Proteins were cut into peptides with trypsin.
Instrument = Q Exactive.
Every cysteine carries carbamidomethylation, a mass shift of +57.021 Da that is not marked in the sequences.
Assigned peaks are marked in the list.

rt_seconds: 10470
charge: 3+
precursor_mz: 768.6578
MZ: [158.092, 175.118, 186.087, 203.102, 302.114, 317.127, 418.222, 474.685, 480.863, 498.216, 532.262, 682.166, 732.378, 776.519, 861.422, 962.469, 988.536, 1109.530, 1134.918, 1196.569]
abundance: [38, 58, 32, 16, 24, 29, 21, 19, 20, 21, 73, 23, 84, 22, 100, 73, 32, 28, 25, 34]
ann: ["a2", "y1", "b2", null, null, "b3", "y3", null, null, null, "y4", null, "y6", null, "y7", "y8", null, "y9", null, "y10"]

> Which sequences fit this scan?
NAMSSAEEGACSFTESLNGWR
Confidence: 99%

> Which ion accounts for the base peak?
The ion y7 accounts for m/z 861.422: the last 7 residues (ESLNGWR), charge 1+.

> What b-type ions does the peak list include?
b2 and b3.